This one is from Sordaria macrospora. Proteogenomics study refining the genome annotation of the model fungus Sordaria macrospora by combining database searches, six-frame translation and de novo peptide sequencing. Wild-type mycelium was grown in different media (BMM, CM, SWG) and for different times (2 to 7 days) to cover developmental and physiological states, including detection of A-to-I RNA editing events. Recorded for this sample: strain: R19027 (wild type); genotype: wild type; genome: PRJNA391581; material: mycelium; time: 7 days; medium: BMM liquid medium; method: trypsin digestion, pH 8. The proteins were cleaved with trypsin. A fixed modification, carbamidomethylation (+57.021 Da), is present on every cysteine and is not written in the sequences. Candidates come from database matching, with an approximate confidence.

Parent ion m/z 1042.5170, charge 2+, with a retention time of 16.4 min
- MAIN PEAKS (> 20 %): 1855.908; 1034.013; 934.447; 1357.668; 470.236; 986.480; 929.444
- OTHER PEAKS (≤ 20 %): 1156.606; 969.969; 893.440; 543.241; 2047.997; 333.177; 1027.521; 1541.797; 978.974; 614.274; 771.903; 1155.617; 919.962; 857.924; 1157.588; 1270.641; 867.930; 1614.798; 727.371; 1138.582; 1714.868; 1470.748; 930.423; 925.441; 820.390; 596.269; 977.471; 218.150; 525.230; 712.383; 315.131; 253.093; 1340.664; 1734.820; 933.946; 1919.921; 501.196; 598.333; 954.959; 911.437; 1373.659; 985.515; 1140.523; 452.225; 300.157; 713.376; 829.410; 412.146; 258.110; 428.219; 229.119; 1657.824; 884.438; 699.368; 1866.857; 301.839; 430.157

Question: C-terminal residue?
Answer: Lysine, i.e. K.

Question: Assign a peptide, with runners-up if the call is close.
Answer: LN[+0.9840]AAGDAISDKVSENKHDAK 95%

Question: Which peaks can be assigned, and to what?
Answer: 218.150: y2; 229.119: b2; 253.093: internal HD; 258.110: internal N[+0.9840]AA; 300.157: b3; 315.131: internal N[+0.9840]AAG; 333.177: y3; 428.219: b5; 452.225: y4-H2O; 470.236: y4; 525.230: b6-H2O; 543.241: b6; 596.269: b7-H2O; 598.333: y5; 614.274: b7; 699.368: a8; 712.383: y6; 727.371: b8; 820.390: y15-NH3++; 867.930: b17-NH3++; 884.438: y17-NH3++; 911.437: y8-NH3; 919.962: y18-NH3++; 925.441: b18-NH3++; 933.946: b18++; 977.471: y19-NH3++; 1027.521: y9; 1034.013: prec-NH3++; 1138.582: b12-H2O; 1155.617: y10; 1156.606: b12; 1270.641: y11; 1340.664: y12-NH3; 1357.668: y12; 1470.748: y13; 1541.797: y14; 1614.798: b16; 1734.820: b17-NH3; 1855.908: y18; 1866.857: b18; 1919.921: b19-H2O

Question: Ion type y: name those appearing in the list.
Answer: y2, y3, y4, y5, y6, y9, y10, y11, y12, y13, y14 and y18.

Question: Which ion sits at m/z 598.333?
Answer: The peak at m/z 598.333 is the ion y5, which here means the last 5 residues (KHDAK), charge 1+.

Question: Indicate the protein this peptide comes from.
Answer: Glucose-repressible protein (SMACR_02601, A0A8S9A659), residues 42 to 61 (shared; other genes: 1).

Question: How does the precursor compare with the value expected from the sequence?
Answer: Against the calculated m/z of 1042.5164, the error is +0.6 ppm.